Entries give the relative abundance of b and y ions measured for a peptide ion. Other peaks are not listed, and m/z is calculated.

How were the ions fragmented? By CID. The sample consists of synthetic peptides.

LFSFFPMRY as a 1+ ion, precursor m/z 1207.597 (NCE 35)
469.223:2.0 (y3+)
495.260:4.0 (b4+)
566.276:27.0 (y4+)
642.329:6.0 (b5+)
713.344:19.0 (y5+)
739.381:3.0 (b6+)
860.412:18.0 (y6+)
870.422:3.0 (b7+)
947.444:17.0 (y7+)
1026.523:100.0 (b8+)
1094.513:5.0 (y8+)

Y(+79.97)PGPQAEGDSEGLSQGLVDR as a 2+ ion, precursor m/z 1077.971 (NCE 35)
341.090:2.0 (b2+)
389.214:8.0 (y3+)
398.111:2.0 (b3+)
495.164:1.0 (b4+)
502.298:5.0 (y4+)
537.283:1.0 (y10++)
559.320:22.0 (y5+)
580.799:3.0 (y11++)
623.223:13.0 (b5+)
638.312:2.0 (y12++)
666.823:2.0 (y13++)
687.378:12.0 (y6+)
694.260:12.0 (b6+)
774.410:59.0 (y7+)
823.302:28.0 (b7+)
879.419:33.0 (y17++)
880.324:7.0 (b8+)
887.495:13.0 (y8+)
907.929:74.0 (y18++)
944.516:64.0 (y9+)
956.456:35.0 (y19++)
995.351:65.0 (b9+)
1160.591:100.0 (y11+)
1211.425:19.0 (b11+)
1268.447:4.0 (b12+)
1275.618:17.0 (y12+)
1332.639:83.0 (y13+)
1381.531:25.0 (b13+)
1461.682:34.0 (y14+)
1468.563:5.0 (b14+)
1532.719:38.0 (y15+)
1596.621:8.0 (b15+)
1653.643:3.0 (b16+)
1660.777:2.0 (y16+)
1757.830:2.0 (y17+)
1766.727:6.0 (b17+)
1814.852:10.0 (y18+)
1865.795:8.0 (b18+)
1980.822:17.0 (b19+)

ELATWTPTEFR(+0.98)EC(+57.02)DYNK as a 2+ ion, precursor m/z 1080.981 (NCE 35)
415.219:1.0 (b4+)
424.219:3.0 (y3+)
539.246:2.0 (y4+)
601.298:4.0 (b5+)
631.261:2.0 (y9++)
667.325:3.0 (b11++)
681.785:2.0 (y10++)
699.277:7.0 (y5+)
702.346:12.0 (b6+)
730.312:1.0 (y11++)
780.835:5.0 (y12++)
811.861:1.0 (b13++)
828.319:17.0 (y6+)
873.875:5.0 (y13++)
924.399:15.0 (y14++)
959.917:11.0 (y15++)
985.404:13.0 (y7+)
1007.928:1.0 (b16++)
1016.459:5.0 (y16++)
1029.489:4.0 (b9+)
1132.473:15.0 (y8+)
1176.557:4.0 (b10+)
1261.515:4.0 (y9+)
1333.642:4.0 (b11+)
1362.563:1.0 (y10+)
1459.616:100.0 (y11+)
1462.685:4.0 (b12+)
1560.663:56.0 (y12+)
1737.742:2.0 (b14+)
1746.743:4.0 (y13+)
1847.791:1.0 (y14+)